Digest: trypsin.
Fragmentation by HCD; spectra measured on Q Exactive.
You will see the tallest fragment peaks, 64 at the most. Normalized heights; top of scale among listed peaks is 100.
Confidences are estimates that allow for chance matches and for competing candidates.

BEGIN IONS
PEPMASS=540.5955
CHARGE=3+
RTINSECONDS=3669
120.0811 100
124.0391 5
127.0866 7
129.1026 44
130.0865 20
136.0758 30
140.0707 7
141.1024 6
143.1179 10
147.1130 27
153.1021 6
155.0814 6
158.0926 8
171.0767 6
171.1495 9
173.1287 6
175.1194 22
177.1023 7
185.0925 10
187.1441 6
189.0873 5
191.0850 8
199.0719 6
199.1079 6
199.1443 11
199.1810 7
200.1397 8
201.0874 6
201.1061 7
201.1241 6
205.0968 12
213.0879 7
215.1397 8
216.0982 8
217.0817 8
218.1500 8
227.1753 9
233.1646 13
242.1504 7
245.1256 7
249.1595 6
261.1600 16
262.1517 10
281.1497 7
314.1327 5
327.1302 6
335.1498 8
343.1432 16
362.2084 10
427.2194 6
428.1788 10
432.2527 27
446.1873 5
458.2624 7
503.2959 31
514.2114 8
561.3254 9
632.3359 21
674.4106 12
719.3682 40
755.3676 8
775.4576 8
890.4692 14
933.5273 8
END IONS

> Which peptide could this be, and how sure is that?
{"ETNTPMNISEAGISR": 0.99}

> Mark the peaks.
* 158.09 = y1-NH3
* 175.12 = y1
* 213.09 = b2-H2O
* 242.15 = int AGI
* 245.13 = y2-NH3
* 262.15 = y2
* 327.13 = b3-H2O
* 343.14 = int PMN
* 428.18 = b4-H2O
* 432.25 = y4
* 446.19 = b4
* 503.30 = y5
* 632.34 = y6
* 719.37 = y7
Probably co-isolated: FGTTIETLAK (2+, m/z 540.80): y1 147.11, b2 205.10, y2 218.15, y5 561.33, y6 674.41, y7 775.46, y9 933.53